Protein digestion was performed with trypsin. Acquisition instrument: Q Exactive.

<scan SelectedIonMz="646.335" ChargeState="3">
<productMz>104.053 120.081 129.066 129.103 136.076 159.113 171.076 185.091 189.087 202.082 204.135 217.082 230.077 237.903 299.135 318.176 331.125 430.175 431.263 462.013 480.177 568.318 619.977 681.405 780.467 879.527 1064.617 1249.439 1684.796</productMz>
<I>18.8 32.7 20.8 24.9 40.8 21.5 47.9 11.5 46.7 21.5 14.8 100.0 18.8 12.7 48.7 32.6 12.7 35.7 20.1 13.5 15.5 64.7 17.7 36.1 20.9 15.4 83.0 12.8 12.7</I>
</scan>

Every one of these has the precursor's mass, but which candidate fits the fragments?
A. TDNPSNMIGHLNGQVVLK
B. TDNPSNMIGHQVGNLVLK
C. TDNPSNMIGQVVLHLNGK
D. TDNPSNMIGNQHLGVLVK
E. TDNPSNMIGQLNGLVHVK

TDNPSNMIGQVVLHLNGK, option C. The matched b and y ions number 3 for A, 3 for B, 10 for C, 3 for D and 4 for E.

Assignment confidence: 99%
Explained peaks: M immonium at 104.053 | y1-H2O at 129.103 | int(PS) at 185.091 | a2 at 189.087 | int(SN) at 202.082 | y2 at 204.135 | b2 at 217.082 | int(DN) at 230.077 | int(NPS) at 299.135 | y3 at 318.176 | b3 at 331.125 | int(PSNM) at 430.175 | y4 at 431.263 | y5 at 568.318 | y6 at 681.405 | y7 at 780.467 | y8 at 879.527 | y10 at 1064.617